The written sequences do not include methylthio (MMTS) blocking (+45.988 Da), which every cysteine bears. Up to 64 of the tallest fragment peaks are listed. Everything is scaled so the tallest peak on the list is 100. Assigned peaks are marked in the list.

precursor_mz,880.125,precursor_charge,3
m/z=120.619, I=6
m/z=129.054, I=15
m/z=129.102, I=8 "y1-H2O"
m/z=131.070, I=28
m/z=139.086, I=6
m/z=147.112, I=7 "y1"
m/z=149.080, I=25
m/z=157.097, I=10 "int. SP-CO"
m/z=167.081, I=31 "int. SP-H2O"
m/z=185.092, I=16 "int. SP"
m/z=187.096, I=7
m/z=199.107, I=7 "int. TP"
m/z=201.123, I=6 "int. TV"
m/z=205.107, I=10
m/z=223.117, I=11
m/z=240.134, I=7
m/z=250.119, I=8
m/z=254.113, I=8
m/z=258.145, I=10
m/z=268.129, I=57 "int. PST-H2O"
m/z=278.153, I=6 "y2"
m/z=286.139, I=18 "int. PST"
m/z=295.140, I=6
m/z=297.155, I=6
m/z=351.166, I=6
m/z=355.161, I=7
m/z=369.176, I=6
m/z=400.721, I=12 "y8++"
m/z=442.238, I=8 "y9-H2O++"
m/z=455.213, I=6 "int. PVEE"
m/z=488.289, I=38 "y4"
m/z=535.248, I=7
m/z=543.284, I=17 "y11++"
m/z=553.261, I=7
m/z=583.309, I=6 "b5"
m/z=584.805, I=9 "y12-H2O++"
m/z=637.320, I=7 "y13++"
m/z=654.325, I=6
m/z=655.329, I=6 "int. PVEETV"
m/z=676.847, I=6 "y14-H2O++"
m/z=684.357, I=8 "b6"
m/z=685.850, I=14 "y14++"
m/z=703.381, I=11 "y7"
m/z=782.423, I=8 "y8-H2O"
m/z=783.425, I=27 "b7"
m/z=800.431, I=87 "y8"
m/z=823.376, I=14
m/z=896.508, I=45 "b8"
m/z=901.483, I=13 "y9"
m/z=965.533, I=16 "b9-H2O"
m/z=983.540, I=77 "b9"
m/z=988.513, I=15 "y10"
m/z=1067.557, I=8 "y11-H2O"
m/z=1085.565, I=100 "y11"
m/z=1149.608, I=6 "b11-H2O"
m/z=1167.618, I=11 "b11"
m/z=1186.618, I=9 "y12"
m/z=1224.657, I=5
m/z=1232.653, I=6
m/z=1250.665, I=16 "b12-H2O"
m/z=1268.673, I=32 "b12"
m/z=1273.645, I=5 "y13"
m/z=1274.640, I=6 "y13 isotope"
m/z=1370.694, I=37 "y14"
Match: KPVEETVLSPSTPSTPSTPGGTPLMK
ID confidence: 99%
Also possible: n/a
PTMs: none; Monoisotopic mass: 2637.3571 Da; Matched intensity: 80%; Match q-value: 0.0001; Observed mass: 2637.353 Da

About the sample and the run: Sample: Marchantia polymorpha. Proteolytic enzyme: trypsin. Fragmentation: HCD; instrument: Orbitrap Exploris 480.